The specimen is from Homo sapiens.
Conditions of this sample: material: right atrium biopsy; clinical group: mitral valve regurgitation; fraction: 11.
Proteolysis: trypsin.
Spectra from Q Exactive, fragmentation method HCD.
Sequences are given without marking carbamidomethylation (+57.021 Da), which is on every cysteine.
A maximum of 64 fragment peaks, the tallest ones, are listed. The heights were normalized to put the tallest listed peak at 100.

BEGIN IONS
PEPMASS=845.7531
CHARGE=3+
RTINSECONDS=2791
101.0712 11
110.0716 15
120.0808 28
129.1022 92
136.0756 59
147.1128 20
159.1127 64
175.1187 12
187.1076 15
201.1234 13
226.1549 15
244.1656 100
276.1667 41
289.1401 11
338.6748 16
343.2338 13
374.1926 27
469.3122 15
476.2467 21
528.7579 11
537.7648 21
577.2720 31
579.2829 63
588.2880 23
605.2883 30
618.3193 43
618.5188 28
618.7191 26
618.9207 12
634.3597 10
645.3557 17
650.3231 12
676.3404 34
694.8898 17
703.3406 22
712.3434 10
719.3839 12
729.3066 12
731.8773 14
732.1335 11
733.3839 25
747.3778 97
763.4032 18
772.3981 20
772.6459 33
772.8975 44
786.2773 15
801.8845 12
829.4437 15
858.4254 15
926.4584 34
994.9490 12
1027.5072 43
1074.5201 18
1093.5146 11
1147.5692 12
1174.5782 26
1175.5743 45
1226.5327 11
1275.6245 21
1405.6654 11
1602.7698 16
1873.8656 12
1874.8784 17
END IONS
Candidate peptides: {"SVPPSASHVAPTETFTYEW(+3.99)TVPK": "fairly high, 85%"}
Calculated mass: 2534.2329 Da
Precursor mass error: +1.8 ppm
Explained intensity: 43%
Cleavages seen: 11 of 22
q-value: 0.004
Taxon: Homo sapiens
Order taken from the database: S1-V2, P3-A10, P11-E13, W19-T20
What each peak is:
  147.1128 y1
  244.1656 y2
  343.2338 y3
  634.3597 y5
  763.4032 y6
  926.4584 y7
  1027.5072 y8
  1174.5782 y9
  1275.6245 y10
  1602.7698 y13
  801.8845 y13++
  187.1076 b2
  129.1022 y1-H2O
  226.1549 y2-H2O
  579.2829 y9-NH3++
  159.1127 a2
  577.2720 internal-PPSASH
  110.0716 imm. H
  120.0808 imm. F
  136.0756 imm. Y